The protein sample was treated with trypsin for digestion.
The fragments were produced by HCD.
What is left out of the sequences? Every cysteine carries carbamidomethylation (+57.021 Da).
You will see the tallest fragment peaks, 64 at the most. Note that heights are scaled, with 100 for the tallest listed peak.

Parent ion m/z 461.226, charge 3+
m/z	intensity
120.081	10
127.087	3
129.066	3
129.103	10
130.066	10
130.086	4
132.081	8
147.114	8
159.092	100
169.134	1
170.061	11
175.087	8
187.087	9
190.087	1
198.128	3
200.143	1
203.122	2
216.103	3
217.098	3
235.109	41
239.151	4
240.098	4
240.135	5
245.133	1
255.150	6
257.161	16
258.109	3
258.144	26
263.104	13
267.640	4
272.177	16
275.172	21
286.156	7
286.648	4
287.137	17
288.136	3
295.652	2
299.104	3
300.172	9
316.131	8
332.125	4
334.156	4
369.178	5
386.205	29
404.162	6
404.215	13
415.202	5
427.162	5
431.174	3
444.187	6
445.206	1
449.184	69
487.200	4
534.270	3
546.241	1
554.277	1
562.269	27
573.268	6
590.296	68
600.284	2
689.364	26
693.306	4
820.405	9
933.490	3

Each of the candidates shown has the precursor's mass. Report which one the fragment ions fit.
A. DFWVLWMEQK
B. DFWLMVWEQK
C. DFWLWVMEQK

B fits best. b and y ions matched to peaks: 6 for A, 12 for B and 8 for C.

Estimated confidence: confident, 99%
Assigned peaks:
159.09,immonium W
449.18,b3
590.30,y4
235.11,a2
386.21,y3-H2O
562.27,b4
258.14,y2-NH3
689.36,y5
275.17,y2
287.14,y4-NH3++
257.16,y2-H2O
272.18,internal-WL-CO
263.10,b2
404.22,y3
129.10,y1-H2O
120.08,immonium F
820.41,y6
300.17,internal-WL
316.13,internal-WE
147.11,y1
286.16,internal-VW
573.27,y4-NH3
444.19,internal-WEQ
415.20,internal-VWE
693.31,b5
130.09,y1-NH3
334.16,internal-FW
286.65,y4-H2O++
240.10,internal-EQ-H2O
933.49,y7
431.17,b3-H2O
258.11,internal-EQ
288.14,internal-WE-CO
534.27,a4
295.65,y4++
245.13,internal-LM
546.24,internal-MVWE